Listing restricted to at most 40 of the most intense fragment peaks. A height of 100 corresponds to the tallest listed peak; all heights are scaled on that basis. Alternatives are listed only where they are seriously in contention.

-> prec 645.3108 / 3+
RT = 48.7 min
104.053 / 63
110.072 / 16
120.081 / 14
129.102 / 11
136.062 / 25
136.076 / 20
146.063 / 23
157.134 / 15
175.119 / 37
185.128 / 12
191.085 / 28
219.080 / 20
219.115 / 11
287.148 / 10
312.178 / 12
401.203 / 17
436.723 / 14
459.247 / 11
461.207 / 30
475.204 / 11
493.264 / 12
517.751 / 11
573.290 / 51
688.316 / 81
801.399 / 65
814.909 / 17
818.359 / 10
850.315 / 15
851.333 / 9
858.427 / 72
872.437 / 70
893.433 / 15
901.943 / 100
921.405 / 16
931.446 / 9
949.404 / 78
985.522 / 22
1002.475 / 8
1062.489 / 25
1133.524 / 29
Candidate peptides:
  MSSSERDGVLALDNFHR (confidence 99%)
Modified residues: none
Formula: C80H128N26O28S
Theoretical neutral mass: 1932.9112 Da
Mass error: -0.3 ppm
Matched intensity: 84%
Cleavages seen: 11 of 16
Protein match: Protein unc-13 homolog D (UNC13D, Q70J99)
Residues: 571-587
Taxon: Homo sapiens
Residues whose order the peaks leave open: S4-V9
Assigned peaks:
imm. M	104.053
imm. H	110.072
imm. F	120.081
internal LA-CO	157.134
y(1)	175.119
internal LA	185.128
a(2)	191.085
b(2)	219.080
y(4)²⁺	287.148
y(2)	312.178
y(6)²⁺	401.203
y(7)²⁺	436.723
y(3)	459.247
b(9)²⁺	475.204
y(8)²⁺	493.264
y(4)	573.290
y(5)	688.316
y(6)	801.399
y(14)²⁺	814.909
y(15)²⁺	858.427
y(7)	872.437
y(16)-NH3²⁺	893.433
y(16)²⁺	901.943
a(9)	921.405
b(9)	949.404
y(8)	985.522
b(10)	1062.489
b(11)	1133.524

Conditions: Species: Homo sapiens. Sample conditions: extract: whole proteome; method: triplex SILAC (light/medium/heavy), basic reversed-phase fractionation, Q Exactive; silac mix: light DMSO, medium lenalidomide 1 uM, heavy lenalidomide 10 uM; fraction: 03. Cleaved with trypsin. Fragmentation was carried out by HCD.